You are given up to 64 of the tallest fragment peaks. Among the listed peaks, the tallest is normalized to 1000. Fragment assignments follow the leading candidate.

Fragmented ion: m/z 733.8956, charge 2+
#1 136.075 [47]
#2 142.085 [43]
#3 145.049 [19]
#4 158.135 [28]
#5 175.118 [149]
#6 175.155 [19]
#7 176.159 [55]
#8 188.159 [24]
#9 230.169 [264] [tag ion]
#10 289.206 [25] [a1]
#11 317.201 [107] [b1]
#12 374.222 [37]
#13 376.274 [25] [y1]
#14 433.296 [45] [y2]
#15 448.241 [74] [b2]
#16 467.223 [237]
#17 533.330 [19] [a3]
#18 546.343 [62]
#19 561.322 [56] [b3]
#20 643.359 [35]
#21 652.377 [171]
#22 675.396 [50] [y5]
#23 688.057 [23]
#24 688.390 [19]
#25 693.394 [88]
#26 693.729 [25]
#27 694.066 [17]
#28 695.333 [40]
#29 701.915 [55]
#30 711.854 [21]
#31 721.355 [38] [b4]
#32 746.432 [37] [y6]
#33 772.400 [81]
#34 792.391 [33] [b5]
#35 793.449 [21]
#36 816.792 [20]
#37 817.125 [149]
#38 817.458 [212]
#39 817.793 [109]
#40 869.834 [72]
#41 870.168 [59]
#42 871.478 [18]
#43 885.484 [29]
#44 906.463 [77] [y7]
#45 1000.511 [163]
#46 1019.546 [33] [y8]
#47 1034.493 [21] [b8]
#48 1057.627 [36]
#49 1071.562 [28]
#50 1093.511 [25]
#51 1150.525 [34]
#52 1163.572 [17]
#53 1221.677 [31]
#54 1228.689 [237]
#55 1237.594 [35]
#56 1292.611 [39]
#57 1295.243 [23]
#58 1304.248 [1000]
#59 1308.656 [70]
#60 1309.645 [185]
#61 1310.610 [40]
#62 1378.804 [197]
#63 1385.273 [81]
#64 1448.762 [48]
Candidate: (+229.16)-SMIC(+57.02)AGGQGK(+229.16)
Confidence: high
Modified residues: a TMT 6/10/11-plex tag on the N-terminus, carbamidomethylation on C4 and a TMT 6/10/11-plex tag on K10
Calculated mass: 1465.7787 Da
Mass error: -1.4 ppm
Matched intensity: 17%
Backbone bonds with an ion: 7 of 9
Source protein: Peptidase S1 domain-containing protein (NEMVEDRAFT_v1g105779, A7S5Y0)
Location: 170-179
Observed mass: 1465.777 Da

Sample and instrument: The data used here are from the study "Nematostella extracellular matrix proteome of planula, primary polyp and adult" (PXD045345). Organism of origin: Nematostella vectensis. Experimental condition: material: decellularized mesoglea (extracellular matrix). Digestion enzyme: trypsin. The instrument used was Q Exactive.